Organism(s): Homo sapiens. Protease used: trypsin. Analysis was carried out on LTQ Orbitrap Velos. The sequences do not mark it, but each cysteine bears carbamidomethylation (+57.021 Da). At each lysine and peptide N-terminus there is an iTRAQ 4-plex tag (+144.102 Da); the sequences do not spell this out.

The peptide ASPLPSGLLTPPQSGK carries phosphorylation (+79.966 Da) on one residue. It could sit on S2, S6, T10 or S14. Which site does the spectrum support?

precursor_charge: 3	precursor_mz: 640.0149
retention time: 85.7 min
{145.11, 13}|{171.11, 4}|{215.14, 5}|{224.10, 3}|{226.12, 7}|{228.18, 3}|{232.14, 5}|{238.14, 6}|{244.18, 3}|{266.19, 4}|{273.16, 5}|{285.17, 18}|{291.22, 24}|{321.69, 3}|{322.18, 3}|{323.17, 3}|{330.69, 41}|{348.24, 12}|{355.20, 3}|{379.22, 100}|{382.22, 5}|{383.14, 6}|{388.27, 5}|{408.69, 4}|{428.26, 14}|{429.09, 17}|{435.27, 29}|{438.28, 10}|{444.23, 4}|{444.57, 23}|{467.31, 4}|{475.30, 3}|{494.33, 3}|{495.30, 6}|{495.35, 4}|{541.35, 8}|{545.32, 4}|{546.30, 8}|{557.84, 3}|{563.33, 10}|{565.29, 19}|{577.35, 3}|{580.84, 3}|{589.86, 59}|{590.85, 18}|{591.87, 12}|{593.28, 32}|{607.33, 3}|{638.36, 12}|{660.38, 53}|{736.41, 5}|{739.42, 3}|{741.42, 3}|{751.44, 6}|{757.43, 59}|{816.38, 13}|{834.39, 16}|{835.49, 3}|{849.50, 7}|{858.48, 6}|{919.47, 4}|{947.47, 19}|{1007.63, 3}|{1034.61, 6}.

The fragment evidence, b2 at 383.14 and b4 at 593.28, agrees with S2 but not with S6. S2, not T10, is consistent with b4 at 593.28, b7 at 834.39 and b8 at 947.47. Ion(s) y6 2+ at 379.22, y5 at 660.38 and y6 at 757.43: match for S2, no match for S14. AS(ph)PLPSGLLTPPQSGK, modified at S2.

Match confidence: firm, 99%
Peak assignments: {"y1": 291.22, "y2": 348.24, "y3": 435.27, "y4": 563.33, "y5": 660.38, "y5 2+": 330.69, "y6": 757.43, "y6 2+": 379.22, "y7": 858.48, "b2": 383.14, "b4": 593.28, "b7": 834.39, "b8": 947.47, "y4-H2O": 545.32, "y4-NH3": 546.30, "y4-H2O 2+": 273.16, "y5-H2O 2+": 321.69, "y5-NH3 2+": 322.18, "y6-H2O": 739.42, "b2-H3PO4": 285.17, "b3-H3PO4": 382.22, "b7-H3PO4": 736.41, "b7-H2O": 816.38, "b8-H3PO4": 849.50, "a4": 565.29, "int GL": 171.11, "int LT": 215.14, "int PQ": 226.12, "int LPSG": 355.20, "cleaved tag": 145.11}